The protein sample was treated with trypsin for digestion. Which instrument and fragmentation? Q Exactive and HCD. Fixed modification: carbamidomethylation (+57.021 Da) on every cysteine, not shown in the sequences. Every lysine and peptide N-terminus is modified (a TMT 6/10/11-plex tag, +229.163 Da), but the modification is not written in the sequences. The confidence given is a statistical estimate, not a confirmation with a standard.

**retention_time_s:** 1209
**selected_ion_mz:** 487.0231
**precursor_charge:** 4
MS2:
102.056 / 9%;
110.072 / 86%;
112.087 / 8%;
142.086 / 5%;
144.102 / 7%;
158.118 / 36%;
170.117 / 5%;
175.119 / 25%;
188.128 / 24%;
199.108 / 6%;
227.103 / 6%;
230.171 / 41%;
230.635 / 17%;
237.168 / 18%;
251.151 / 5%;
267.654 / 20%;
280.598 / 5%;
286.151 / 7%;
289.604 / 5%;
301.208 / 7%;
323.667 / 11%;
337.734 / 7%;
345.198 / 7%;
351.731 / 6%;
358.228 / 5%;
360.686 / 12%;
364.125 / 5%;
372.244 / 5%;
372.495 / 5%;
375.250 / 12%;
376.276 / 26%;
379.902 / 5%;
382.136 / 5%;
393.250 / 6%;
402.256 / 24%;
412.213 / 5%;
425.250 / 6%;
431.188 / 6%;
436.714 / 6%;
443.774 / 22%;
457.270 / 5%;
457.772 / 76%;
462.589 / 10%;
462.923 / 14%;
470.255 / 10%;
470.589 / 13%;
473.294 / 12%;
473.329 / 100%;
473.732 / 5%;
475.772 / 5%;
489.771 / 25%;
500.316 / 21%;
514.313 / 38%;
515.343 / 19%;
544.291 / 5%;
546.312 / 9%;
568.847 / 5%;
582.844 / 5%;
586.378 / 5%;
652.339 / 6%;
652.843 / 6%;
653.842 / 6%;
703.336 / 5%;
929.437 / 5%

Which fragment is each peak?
[(376.276, "y_1 +K"), (473.329, "y_2 +P"), (237.168, "y_2²⁺"), (345.198, "b_1 +N[+0.9840]"), (351.731, "b_2²⁺ +K"), (425.250, "b_3²⁺ +M[+15.9949]"), (489.771, "b_4²⁺ +E"), (546.312, "b_5²⁺ +I"), (364.125, "int. HED-H2O"), (382.136, "int. HED"), (102.056, "immonium E"), (110.072, "immonium H"), (230.171, "cleaved tag")]

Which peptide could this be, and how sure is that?
N[+0.9840]KM[+15.9949]EIHEDPK [very strong, 99%]